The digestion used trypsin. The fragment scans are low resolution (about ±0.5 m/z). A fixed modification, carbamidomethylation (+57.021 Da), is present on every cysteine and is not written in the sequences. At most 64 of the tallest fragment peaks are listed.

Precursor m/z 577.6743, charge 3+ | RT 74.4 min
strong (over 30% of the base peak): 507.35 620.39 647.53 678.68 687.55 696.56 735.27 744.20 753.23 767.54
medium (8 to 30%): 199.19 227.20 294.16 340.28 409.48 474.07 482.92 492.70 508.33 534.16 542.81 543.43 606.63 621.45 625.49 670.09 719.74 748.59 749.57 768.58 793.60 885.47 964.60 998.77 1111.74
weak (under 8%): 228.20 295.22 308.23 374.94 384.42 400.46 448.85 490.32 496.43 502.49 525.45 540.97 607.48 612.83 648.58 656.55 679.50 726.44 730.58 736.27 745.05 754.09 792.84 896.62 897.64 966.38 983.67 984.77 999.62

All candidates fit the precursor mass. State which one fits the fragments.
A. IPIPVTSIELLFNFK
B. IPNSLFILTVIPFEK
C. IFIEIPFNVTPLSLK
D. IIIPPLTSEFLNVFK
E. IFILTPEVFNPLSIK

D
Matched ions (b and y): 3 for A, 3 for B, 2 for C, 19 for D and 3 for E.

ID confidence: almost certain
Labelled peaks: a2 (199.19), b2 (227.20), y2 (294.16), b3 (340.28), b7++ (374.94), y6++ (384.42), b8-H2O++ (409.48), y7++ (448.85), b9-H2O++ (474.07), b9++ (482.92), y4-NH3 (490.32), y8++ (492.70), y4 (507.35), y4 isotope (508.33), y9++ (542.81), b11++ (612.83), y5 (620.39), y5 isotope (621.45), b6 (647.53), b6 isotope (648.58), b12++ (670.09), y12-H2O++ (687.55), y12++ (696.56), b13++ (719.74), b7-H2O (730.58), b7 (748.59), b7 isotope (749.57), y13++ (753.23), y6 (767.54), y6 isotope (768.58), y7 (896.62), y7 isotope (897.64), b9 (964.60), y8 (983.67), b10 (1111.74)